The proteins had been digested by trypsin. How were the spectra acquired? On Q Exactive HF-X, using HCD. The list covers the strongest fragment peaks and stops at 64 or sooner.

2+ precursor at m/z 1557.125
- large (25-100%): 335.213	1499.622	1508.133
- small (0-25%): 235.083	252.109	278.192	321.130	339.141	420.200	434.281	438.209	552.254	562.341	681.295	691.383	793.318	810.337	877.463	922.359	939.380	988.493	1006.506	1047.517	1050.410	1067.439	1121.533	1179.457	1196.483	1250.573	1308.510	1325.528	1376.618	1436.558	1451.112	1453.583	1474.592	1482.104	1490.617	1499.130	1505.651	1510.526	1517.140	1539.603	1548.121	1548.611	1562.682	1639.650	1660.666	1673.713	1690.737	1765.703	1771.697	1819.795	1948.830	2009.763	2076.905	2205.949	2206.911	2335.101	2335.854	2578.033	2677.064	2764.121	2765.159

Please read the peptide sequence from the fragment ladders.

The precursor, m/z 1557.125 with charge state 2+, has neutral mass 3112.235 Da.

y series, C-terminal end first, starting from the mass of water plus a proton (19.018):
y ion 278.192: +259.174 = a gap that this step does not resolve
y ion 335.213: +57.021 = G
y ion 434.281: +99.068 = V
y ion 562.341: +128.060 = Q
y ion 691.383: +129.042 = E
y ion 877.463: +186.080 = W
y ion 1006.506: +129.043 = E
y ion 1121.533: +115.027 = D
y ion 1250.573: +129.040 = E
y ion 1474.592: +224.019 = a gap that this step does not resolve
y ion 1660.666: +186.074 = perhaps W, or A + D, or E + G (order unknown)
Subtract the last y ion from the whole peptide (MH+): 1452.58 = a gap that this step does not resolve

Take a proton (1.007) as the start and read the b series from the N-terminus:
b2 252.109: +251.102 = perhaps H + N (order unknown)
b3 339.141: +87.032 = S
b4 438.209: +99.068 = V
b5 552.254: +114.045 = N
b6 681.295: +129.041 = E
b7 810.337: +129.042 = E
b8 939.380: +129.043 = E
b9 1067.439: +128.059 = Q
b10 1196.483: +129.044 = E
b11 1325.528: +129.045 = E
b12 1453.583: +128.055 = Q
b ion 1639.650: +186.067 = perhaps W, or A + D, or E + G (order unknown)

From these steps alone: <gap 251.102>SVNEEEQEEQ<gap 186.067><gap 224.019>EDEWEQVG<gap 259.174>.

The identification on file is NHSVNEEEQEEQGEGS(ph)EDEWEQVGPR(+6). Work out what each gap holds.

251.102 Da is NH, whose residues add up to 251.102.
186.067 Da is GE, whose residues add up to 186.064.
224.019 Da is GS(ph), whose residues add up to 224.020.
259.174 Da is PR(+6), whose residues add up to 259.174.
Peptide mass: 3112.226 Da (calculated).

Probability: 99%
What each peak is: 278.192 is y2; 335.213 is y3; 434.281 is y4; 562.341 is y5; 691.383 is y6; 877.463 is y7; 1006.506 is y8; 1121.533 is y9; 1250.573 is y10; 1474.592 is y12; 1660.666 is y14; 252.109 is b2; 339.141 is b3; 438.209 is b4; 552.254 is b5; 681.295 is b6; 810.337 is b7; 939.380 is b8; 1067.439 is b9; 1196.483 is b10; 1325.528 is b11; 1453.583 is b12; 1639.650 is b14; 988.493 is y8-H2O; 1376.618 is y12-H3PO4; 1505.651 is y13-H3PO4; 1562.682 is y14-H3PO4; 1690.737 is y15-H3PO4; 1771.697 is y15-NH3; 1819.795 is y16-H3PO4; 1948.830 is y17-H3PO4; 2578.033 is y22-H3PO4; 1451.112 is y25-H3PO4^2; 235.083 is b2-NH3; 321.130 is b3-H2O; 420.200 is b4-H2O; 793.318 is b7-NH3; 922.359 is b8-NH3; 1050.410 is b9-NH3; 1179.457 is b10-NH3; 1308.510 is b11-NH3; 1436.558 is b12-NH3; 1765.703 is b16-H3PO4; 2009.763 is b18-H3PO4; 1508.133 is parent-H3PO4^2; 1548.121 is parent-H2O^2; 1548.611 is parent-NH3^2